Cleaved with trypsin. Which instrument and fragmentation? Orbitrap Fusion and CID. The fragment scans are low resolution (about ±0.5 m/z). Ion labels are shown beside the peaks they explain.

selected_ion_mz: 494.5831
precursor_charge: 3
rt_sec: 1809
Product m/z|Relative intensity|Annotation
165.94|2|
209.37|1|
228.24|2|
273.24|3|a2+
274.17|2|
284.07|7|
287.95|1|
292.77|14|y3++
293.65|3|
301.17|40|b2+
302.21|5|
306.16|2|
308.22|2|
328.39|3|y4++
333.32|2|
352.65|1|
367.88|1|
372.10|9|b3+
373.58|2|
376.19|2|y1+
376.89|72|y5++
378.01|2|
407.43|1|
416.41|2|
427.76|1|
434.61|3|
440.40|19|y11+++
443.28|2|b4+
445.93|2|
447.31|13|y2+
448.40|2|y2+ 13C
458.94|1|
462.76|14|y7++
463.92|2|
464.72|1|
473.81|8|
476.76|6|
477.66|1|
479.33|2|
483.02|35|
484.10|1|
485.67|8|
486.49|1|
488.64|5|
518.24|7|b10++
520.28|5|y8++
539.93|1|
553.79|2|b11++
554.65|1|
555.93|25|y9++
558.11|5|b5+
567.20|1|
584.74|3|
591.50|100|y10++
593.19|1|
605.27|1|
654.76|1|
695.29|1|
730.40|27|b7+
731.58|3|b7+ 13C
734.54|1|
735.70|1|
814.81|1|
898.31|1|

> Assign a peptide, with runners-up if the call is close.
YHAADGDPAHAK[+229.1629] - firm